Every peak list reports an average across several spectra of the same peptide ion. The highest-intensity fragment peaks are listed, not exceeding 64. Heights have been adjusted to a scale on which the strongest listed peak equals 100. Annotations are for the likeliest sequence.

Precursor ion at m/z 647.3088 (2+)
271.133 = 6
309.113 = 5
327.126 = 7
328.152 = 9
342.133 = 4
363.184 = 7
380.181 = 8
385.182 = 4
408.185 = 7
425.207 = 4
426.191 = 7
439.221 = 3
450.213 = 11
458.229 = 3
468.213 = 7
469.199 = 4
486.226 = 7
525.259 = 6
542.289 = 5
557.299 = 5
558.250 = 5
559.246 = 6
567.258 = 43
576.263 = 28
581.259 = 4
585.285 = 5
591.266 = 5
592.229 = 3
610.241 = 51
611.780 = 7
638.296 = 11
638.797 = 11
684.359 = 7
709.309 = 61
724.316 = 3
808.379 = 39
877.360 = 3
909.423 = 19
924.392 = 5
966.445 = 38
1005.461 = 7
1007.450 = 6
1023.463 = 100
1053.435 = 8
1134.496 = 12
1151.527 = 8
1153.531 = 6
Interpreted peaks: 363.184 is y3 +SEK, 450.213 is y4 +S, 610.241 is y5 +C(cam), 709.309 is y6 +V, 808.379 is y7 +V, 909.423 is y8 +T, 966.445 is y9 +G, 1023.463 is y10 +G, 1151.527 is y11 +Q, 576.263 is y11++, 611.780 is y12++ +A, 271.133 is b3 +AAQ, 328.152 is b4 +G, 385.182 is b5 +G, 486.226 is b6 +T, 585.285 is b7 +V, 684.359 is b8 +V, 592.229 is y5-H2O, 1005.461 is y10-H2O, 1134.496 is y11-NH3, 567.258 is y11-H2O++, 468.213 is b6-H2O, 469.199 is b6-NH3, 458.229 is a6, 557.299 is a7, 638.296 is parent-H2O++, 638.797 is parent-H2O++ isotope
Matches: {"AAQGGTVVC(cam)SSEK": "99%"}
Modifications: carbamidomethylation on C9; Molecular formula: C51H88N16O21S; Theoretical neutral mass: 1292.6031 Da; Explained intensity: 83%; Bond coverage: 10 of 12

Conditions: Sample: Zea mays. Fragmentation = CID.